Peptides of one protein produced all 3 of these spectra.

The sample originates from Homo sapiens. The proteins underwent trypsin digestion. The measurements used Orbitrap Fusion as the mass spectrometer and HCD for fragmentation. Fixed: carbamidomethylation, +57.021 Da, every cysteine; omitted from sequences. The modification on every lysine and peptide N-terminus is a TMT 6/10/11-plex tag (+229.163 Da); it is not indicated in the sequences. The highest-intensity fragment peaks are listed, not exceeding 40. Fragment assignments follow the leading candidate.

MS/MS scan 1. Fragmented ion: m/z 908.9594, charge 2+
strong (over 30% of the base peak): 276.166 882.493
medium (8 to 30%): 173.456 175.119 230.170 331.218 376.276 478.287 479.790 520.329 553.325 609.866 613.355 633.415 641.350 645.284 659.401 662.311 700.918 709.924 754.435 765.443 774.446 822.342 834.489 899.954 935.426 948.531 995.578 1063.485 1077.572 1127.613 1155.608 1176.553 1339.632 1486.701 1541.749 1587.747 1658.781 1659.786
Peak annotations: y1+ +R = 175.119; y2+ +T = 276.166; y6+ = 662.311; y7+ +C = 822.342; y8+ +L = 935.426; y9+ +Q = 1063.485; y11+ +YL = 1339.632; y12+ +F = 1486.701; b1+ +T = 331.218; b2+ +F = 478.287; b3+ +Y = 641.350; b4+ +L = 754.435; b5+ +Q = 882.493; b6+ +L = 995.578; b7+ +C = 1155.608; b11+ = 1541.749; y6-NH3+ = 645.284; a3+ = 613.355; a7+ = 1127.613; prec-H2O++ = 899.954; intact tag = 230.170
Best match: TFYLQLCPSSDTR, firm
Looks chimeric with: QKGADFLVTEVENGGSLGSK (3+), giving y1+ = 376.276; y3+ = 520.329; y4+ = 633.415; y7+ = 834.489; y8+ = 948.531; y9+ = 1077.572

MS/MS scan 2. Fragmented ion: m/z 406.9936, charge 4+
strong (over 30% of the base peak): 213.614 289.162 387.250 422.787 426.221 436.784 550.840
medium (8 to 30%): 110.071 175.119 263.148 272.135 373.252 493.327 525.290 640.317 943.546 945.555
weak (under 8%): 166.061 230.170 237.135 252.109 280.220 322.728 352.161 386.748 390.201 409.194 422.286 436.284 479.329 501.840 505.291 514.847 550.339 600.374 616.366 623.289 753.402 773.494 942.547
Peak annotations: y1+ +R = 175.119; y2+ +N = 289.162; y3+ +H = 426.221; y3++ = 213.614; y4+ +V = 525.290; y4++ = 263.148; y5+ +D = 640.317; y6+ +I = 753.402; b2++ +KG = 322.728; b3+ +E = 773.494; b3++ = 387.250; b4++ +V = 436.784; b5++ +I = 493.327; b6++ +D = 550.840; b7++ +V = 600.374; y2-NH3+ = 272.135; y3-NH3+ = 409.194; y5-NH3+ = 623.289; VH internal = 237.135; HN internal = 252.109; DVH internal = 352.161; H immonium = 110.071; intact tag = 230.170
Best match: KGEVIDVHNR, firm

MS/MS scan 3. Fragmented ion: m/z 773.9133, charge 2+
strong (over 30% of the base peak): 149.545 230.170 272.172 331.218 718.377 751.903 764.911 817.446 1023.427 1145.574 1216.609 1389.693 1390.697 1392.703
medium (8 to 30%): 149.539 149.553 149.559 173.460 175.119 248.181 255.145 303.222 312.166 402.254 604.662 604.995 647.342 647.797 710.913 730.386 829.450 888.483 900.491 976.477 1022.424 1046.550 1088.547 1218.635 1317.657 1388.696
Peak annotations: y1+ +R = 175.119; y2+ +P = 272.172; y8+ = 730.386; y9+ +V = 829.450; y10+ +A = 900.491; y12+ +GM = 1088.547; y13+ +G = 1145.574; y14+ +A = 1216.609; b1+ +T = 331.218; b2+ +A = 402.254; b5+ +GGM = 647.342; b6+ +A = 718.377; b7+ +V = 817.446; b8+ +A = 888.483; b10+ +GT = 1046.550; b12+ +AT = 1218.635; y2-NH3+ = 255.145; y3-NH3+ = 312.166; a1+ = 303.222; prec-H2O++ = 764.911; intact tag = 230.170
Best match: TAGGMAVAGTATGPR, firm

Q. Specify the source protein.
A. Golgi-associated RAB2 interactor protein 3 (GARIN3, Q8TC56).

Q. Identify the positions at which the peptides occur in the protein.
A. KGEVIDVHNR (57-66), TFYLQLCPSSDTR (149-161), TAGGMAVAGTATGPR (265-279).

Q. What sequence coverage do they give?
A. Covered: 38 of 605 residues = 6%.